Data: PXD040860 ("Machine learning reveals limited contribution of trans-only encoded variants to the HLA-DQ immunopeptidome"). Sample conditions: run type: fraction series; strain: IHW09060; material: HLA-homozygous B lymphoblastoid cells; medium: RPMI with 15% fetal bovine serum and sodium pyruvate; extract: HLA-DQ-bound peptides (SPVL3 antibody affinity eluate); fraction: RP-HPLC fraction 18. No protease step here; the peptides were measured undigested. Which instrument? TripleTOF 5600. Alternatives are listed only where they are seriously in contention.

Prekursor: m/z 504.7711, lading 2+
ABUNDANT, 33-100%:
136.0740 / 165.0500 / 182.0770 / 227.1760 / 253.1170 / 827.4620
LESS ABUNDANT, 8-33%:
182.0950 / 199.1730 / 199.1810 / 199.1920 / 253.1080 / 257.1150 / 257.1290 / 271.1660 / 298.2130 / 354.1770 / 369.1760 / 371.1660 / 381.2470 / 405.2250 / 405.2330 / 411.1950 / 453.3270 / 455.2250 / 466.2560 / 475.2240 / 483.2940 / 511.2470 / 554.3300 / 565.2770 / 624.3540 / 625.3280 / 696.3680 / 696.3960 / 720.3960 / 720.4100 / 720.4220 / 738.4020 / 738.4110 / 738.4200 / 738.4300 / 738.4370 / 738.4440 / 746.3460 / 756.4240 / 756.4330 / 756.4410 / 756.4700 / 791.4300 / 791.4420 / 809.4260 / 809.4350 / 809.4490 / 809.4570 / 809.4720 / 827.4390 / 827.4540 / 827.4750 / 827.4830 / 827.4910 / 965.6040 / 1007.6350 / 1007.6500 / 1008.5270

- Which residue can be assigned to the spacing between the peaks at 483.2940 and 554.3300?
  The spacing comes out at 71.0360. That corresponds to alanine (A), residue mass 71.0371.

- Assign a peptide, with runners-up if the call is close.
  LLAGQATTAY
Match probability: 0.99

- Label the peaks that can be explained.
  - 136.07: immonium Y
- 199.18: a2
- 227.18: b2
- 253.12: y2
- 257.13: int AGQ
- 298.21: b3
- 483.29: b5
- 554.33: b6
- 738.41: b8-H2O
- 756.42: b8
- 809.45: b9-H2O
- 827.46: b9
- 1008.53: prec

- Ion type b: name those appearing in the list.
  b2, b3, b5, b6, b8 and b9.

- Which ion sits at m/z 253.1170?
  The annotation at m/z 253.1170 is y2, which stands for the last 2 residues (AY), charge 1+.

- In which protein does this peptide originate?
  HLA class II histocompatibility antigen gamma chain (CD74, P04233), residues 60 to 69.

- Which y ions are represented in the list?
  y2.